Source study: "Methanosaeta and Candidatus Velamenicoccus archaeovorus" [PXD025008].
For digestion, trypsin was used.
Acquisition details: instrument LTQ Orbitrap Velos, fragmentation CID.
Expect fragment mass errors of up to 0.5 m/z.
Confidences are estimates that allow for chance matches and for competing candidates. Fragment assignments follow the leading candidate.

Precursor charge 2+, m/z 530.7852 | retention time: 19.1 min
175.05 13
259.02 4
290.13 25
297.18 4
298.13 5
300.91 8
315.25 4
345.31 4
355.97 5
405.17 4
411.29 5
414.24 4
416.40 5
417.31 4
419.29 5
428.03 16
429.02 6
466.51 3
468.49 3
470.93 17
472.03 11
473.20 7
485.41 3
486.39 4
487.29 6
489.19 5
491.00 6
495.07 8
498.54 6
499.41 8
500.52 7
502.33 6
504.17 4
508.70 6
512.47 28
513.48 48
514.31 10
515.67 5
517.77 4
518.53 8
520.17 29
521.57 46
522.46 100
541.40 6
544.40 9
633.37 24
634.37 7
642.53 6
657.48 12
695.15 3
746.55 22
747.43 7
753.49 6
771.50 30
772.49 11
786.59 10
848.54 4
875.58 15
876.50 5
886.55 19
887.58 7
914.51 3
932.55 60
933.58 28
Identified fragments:
y1	175.05
y2	290.13
b3-18	297.18
b3-17	298.13
b3	315.25
b4-17	411.29
y3	419.29
y4-18	502.33
y4	520.17
parent-18^2	521.57
b5	541.40
y5	633.37
y5 M+1	634.37
b6	642.53
y6	746.55
y6 M+1	747.43
b7-18	753.49
b7	771.50
b7 M+1	772.49
y7	875.58
y7 M+1	876.50
b8	886.55
b8 M+1	887.58
y8-18	914.51
y8	932.55
y8 M+1	933.58
Candidate peptides:
- KGELLTEDR: secure
Modified residues: none
Theoretical neutral mass: 1059.5560 Da
Mass error: -0.2 ppm
Measured neutral mass: 1059.556 Da
Order not fixed by the main ion series: none